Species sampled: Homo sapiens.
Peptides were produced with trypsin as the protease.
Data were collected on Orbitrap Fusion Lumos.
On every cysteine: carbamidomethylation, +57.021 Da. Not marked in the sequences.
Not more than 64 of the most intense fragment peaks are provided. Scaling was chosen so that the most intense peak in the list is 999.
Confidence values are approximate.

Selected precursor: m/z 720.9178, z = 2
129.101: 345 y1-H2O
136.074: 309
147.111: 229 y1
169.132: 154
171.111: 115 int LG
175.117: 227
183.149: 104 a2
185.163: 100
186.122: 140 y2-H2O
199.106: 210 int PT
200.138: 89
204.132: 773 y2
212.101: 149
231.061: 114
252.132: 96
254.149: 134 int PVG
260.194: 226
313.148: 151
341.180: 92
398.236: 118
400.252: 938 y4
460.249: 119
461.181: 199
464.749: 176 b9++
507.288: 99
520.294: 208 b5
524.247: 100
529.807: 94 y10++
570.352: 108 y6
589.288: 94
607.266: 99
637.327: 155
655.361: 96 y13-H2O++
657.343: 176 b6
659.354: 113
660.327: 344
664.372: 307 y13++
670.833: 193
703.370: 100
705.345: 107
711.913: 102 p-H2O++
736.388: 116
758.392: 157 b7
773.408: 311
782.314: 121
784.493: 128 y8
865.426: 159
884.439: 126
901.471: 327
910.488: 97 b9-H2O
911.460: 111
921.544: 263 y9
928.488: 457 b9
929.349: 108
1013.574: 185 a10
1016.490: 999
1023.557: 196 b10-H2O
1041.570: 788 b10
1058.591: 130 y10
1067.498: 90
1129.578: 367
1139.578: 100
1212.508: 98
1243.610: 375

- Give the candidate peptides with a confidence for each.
  LPTAHHTLGLPVGK (confidence 99%)

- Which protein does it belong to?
  NADH-cytochrome b5 reductase 1 (CYB5R1, Q9UHQ9), residues 68 to 81.